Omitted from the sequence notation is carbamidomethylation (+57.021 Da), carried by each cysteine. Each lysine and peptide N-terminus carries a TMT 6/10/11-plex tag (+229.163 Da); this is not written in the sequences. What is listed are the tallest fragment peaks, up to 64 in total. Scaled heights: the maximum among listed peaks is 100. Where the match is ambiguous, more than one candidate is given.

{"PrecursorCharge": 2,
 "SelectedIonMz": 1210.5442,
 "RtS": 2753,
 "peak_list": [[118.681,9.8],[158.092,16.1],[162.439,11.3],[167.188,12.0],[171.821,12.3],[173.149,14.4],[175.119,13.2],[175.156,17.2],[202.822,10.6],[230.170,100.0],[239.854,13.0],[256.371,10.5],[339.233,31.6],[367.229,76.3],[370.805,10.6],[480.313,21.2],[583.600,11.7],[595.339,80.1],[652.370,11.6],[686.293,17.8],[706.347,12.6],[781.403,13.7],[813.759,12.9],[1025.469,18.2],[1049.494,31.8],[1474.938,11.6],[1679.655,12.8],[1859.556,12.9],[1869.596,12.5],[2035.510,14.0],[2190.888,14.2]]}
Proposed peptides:
#1 HLDGEEDGSSDQSQASGTTGGR (90%)
Elemental formula: C91[13C]4H151N30[15N]O43
Theoretical neutral mass: 2419.0687 Da
Precursor mass error: +2.1 ppm
Matched intensity: 65%
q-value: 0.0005
Protein match: Melanoma-associated antigen D2 (MAGED2, Q9UNF1)
Species: Homo sapiens
Observed mass: 2419.074 Da
Order not shown by the fragments: G4-E5, E6-D7, G8-D11, Q12-Q14, A15-G21
Fragment matches:
m/z 158.092: y1-NH3+
m/z 175.119: y1+
m/z 230.170: whole tag
m/z 339.233: a1+
m/z 367.229: b1+
m/z 480.313: b2+
m/z 595.339: b3+
m/z 686.293: b11++
m/z 706.347: y8+
m/z 781.403: b5+
m/z 1025.469: b7+
m/z 1049.494: y11+

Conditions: Organism: Homo sapiens. Recorded for this sample: strain: KKU-055; material: biliary tract cancer cells; extract: whole proteome. Protease: trypsin. Recorded on Q Exactive.